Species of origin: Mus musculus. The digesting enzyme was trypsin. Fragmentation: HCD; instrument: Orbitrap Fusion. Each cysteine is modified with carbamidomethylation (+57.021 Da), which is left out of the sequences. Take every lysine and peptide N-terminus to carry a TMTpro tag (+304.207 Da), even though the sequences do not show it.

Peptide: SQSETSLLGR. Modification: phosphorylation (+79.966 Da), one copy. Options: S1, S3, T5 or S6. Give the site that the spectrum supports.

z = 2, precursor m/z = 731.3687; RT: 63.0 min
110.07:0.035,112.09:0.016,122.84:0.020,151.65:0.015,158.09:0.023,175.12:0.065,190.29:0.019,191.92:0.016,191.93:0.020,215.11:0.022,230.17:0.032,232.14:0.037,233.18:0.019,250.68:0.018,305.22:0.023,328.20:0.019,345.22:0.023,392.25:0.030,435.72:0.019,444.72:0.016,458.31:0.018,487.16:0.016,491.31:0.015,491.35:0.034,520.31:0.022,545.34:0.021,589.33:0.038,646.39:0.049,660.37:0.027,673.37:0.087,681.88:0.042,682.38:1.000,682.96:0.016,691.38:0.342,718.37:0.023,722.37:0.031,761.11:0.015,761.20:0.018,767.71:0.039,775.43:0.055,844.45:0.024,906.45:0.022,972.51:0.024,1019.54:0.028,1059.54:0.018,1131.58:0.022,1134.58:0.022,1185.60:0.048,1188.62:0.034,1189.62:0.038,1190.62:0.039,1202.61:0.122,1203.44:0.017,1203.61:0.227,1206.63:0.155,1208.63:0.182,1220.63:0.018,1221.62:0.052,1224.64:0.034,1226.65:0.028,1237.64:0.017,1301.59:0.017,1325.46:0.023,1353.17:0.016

The site of modification is S3; the peptide is SQS[Phospho]ETSLLGR. Supporting ion data: b1+ at 392.25 and b2+ at 520.31. Fit: S3, not S1. Modification at S3 explains y6+ at 646.39 and y7+ at 775.43; modification at T5 does not. What is seen for y5+ at 545.34, y6+ at 646.39 and y7+ at 775.43 fits S3 and does not fit S6.

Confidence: high, 99%
Explained peaks:
immonium R-NH3 112.09
y1-NH3+ 158.09
y1+ 175.12
y2-NH3+ 215.11
y2+ 232.14
whole tag 305.22
y3-NH3+ 328.20
y3+ 345.22
b1+ 392.25
y4+ 458.31
b2+ 520.31
y5+ 545.34
b3-H3PO4+ 589.33
y6+ 646.39
parent-H3PO4++ 682.38
b4-H3PO4+ 718.37
parent-H2O++ 722.37
y7+ 775.43
y8-H3PO4+ 844.45
b6-H3PO4+ 906.45
y9-H3PO4+ 972.51
b7-H3PO4+ 1019.54